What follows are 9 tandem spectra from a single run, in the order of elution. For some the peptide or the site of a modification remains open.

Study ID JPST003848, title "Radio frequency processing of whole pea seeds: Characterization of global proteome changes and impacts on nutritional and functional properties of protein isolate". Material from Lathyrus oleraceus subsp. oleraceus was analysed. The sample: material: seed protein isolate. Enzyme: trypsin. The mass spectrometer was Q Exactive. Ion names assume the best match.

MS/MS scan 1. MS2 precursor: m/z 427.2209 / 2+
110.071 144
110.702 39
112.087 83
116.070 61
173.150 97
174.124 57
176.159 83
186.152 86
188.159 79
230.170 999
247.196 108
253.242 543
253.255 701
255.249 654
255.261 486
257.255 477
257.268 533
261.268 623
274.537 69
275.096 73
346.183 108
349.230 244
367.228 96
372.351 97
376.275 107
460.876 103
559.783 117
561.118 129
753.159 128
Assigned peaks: none made
Shortlist: unassigned

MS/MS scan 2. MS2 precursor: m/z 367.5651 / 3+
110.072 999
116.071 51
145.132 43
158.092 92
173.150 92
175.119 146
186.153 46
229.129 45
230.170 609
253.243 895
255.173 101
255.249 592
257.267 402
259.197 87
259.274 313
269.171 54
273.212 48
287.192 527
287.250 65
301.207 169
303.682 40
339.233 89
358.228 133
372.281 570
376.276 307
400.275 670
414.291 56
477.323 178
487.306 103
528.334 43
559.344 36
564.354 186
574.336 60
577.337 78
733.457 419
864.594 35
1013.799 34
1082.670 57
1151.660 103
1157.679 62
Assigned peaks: none made
Shortlist: none found

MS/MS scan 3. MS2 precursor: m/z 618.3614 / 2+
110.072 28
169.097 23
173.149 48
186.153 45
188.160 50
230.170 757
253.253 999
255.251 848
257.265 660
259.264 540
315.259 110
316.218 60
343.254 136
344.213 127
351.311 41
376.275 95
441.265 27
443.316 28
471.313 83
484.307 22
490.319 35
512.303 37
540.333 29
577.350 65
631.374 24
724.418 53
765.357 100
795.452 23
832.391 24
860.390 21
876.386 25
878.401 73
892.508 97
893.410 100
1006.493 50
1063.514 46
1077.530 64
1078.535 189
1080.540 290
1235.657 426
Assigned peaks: none made
Shortlist: not identified

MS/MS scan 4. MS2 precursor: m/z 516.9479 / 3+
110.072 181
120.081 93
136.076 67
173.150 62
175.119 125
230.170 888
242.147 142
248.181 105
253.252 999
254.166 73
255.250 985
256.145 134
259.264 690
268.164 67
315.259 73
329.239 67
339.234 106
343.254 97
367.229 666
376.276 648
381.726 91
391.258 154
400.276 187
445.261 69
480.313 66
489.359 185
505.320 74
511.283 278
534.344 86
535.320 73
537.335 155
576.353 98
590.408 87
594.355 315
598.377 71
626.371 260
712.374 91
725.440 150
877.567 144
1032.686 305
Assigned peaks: {"y1 +K[+229.1629]": 376.276, "y2 +L": 489.359, "y3 +T": 590.408, "b1 +[+229.1629]-H": 367.229, "b2 +I": 480.313, "b3 +G": 537.335, "b4 +G": 594.355, "a1": 339.234, "imm(H)": 110.072, "whole tag": 230.170}
Shortlist:
1. [+229.1629]-HIGGC[+45.9877]TDTLK[+229.1629], 90%

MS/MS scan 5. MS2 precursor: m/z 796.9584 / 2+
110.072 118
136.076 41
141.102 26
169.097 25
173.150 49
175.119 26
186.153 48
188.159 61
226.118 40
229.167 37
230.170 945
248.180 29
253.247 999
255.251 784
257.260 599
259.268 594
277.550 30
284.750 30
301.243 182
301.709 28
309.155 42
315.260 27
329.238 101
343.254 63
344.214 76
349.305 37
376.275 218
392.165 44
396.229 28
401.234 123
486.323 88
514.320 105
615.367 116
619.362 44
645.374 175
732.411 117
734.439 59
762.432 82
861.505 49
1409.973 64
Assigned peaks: {"y1 +K(tmt)": 376.275, "y4 +PGD": 645.374, "y5 +S": 732.411, "b1 +(tmt)-N": 344.214, "b2 +G": 401.234, "b3 +I": 514.320, "b4 +T": 615.367, "b5 +F": 762.432, "b6 +V": 861.505, "a3": 486.323, "a5": 734.439, "whole tag": 230.170}
Shortlist:
1. (tmt)-NGITFVSPGDK(tmt), 98%
Error: +2.9 ppm
Matched intensity: 34%

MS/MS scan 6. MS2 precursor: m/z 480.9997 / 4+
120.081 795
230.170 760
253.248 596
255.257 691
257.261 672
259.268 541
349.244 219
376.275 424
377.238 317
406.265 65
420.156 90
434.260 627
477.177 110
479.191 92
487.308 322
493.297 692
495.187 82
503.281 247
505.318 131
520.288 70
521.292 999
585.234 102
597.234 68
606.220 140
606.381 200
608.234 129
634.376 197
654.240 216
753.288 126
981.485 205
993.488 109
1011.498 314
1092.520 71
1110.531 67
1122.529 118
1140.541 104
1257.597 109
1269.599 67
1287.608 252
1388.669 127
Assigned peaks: none made
Shortlist: no reliable match

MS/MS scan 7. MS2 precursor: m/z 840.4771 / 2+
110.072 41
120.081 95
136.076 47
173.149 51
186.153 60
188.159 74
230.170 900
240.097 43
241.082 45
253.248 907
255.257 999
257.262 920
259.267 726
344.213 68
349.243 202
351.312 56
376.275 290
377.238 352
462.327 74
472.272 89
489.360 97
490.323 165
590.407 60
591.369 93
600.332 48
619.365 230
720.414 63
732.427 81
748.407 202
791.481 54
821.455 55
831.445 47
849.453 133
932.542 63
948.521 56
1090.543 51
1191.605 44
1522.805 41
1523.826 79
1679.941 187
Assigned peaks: none made
Shortlist: none found

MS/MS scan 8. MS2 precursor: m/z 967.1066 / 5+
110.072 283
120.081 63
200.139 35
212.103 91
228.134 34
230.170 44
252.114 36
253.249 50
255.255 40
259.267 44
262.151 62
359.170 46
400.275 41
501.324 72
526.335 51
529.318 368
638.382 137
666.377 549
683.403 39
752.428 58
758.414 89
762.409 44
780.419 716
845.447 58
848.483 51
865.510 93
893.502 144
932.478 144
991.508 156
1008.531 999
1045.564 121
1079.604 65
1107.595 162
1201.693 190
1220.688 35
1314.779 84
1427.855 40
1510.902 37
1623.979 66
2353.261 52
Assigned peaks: none made
Shortlist: no confident match

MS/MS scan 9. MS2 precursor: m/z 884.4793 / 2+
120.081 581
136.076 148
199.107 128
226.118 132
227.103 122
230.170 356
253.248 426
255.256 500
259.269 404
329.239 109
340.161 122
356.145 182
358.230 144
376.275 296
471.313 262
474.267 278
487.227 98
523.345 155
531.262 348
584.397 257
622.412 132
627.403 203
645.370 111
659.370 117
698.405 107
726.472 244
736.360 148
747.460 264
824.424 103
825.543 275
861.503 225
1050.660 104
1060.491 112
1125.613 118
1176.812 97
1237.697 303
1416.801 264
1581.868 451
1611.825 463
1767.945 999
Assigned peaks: none made
Shortlist: unknown